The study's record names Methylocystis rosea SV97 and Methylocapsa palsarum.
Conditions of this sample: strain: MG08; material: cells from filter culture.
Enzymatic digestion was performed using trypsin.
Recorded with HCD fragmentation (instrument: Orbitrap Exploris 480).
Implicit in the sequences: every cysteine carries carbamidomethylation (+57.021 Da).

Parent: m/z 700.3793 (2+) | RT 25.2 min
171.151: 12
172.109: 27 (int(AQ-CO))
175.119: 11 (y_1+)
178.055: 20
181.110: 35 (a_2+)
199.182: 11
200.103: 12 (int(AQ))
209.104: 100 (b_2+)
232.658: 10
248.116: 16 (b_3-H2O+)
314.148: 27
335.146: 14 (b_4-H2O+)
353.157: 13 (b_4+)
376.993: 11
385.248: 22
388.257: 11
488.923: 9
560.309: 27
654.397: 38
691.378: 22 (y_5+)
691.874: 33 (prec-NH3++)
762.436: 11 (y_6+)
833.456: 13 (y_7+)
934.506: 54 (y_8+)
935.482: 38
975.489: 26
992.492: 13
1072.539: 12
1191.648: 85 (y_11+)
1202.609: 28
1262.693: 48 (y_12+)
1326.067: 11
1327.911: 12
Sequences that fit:
* HAGSITAAQFLQR 99%
Precursor mass error: +5.2 ppm | Intensity explained: 60% | Bond coverage: 8 of 12 | From protein: Probable cytosol aminopeptidase (pepA, A0A1I3WEH1) | Position in protein: 496-508 | Protein's organism: Methylocapsa palsarum | Measured neutral mass: 1398.744 Da | Residues whose order the peaks leave open: G3-S4, Q9-Q12